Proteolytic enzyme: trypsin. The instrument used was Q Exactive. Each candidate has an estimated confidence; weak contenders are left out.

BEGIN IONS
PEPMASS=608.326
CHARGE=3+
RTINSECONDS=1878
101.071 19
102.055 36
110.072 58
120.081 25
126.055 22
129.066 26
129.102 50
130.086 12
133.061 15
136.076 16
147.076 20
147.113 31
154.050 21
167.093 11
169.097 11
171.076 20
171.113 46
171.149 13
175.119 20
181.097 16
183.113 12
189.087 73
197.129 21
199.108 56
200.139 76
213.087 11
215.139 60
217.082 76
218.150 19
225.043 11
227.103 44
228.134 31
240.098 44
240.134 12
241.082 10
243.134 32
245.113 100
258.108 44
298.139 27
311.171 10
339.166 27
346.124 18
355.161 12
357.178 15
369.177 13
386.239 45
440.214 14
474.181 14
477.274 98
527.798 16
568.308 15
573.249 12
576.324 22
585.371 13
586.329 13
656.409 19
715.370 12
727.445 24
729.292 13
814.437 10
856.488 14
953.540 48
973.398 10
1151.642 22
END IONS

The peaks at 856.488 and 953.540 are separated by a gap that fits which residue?
The gap comes to 97.052. The residue that fits is proline (P), residue mass 97.053.

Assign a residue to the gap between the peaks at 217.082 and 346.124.
That is a gap of 129.042, so it matches glutamate (E) (residue mass 129.043).

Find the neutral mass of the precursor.
1821.956 Da, found by subtracting 1.00728 from the m/z and multiplying the difference by 3.

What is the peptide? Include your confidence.
1. SEEQVVPTPEAAAKPAAK - 99%

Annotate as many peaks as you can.
immonium Q at 101.071; immonium E at 102.055; y1-H2O at 129.102; y1-NH3 at 130.086; y1 at 147.113; a2 at 189.087; y2-H2O at 200.139; b2 at 217.082; y2 at 218.150; int. PAA at 240.134; int. PEA at 298.139; int. EQV-H2O at 339.166; b3 at 346.124; int. EQV at 357.178; int. PEAA at 369.177; y4 at 386.239; int. PEAAA at 440.214; b4 at 474.181; y10++ at 477.274; y11++ at 527.798; int. PEAAAK at 568.308; b5 at 573.249; y12++ at 576.324; y6 at 585.371; y7 at 656.409; y8 at 727.445; y9 at 856.488; y10 at 953.540; y12 at 1151.642

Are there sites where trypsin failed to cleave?
Count: 0.

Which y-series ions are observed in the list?
y1, y2, y4, y6, y7, y8, y9, y10, y11 and y12.

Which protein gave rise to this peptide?
DUF2996 domain-containing protein (Synpcc7942_1908, Q31LY1), residues 2 to 19.

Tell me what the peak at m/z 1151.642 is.
The ion at m/z 1151.642 is y12, corresponding to the last 12 residues (PTPEAAAKPAAK), charge 1+.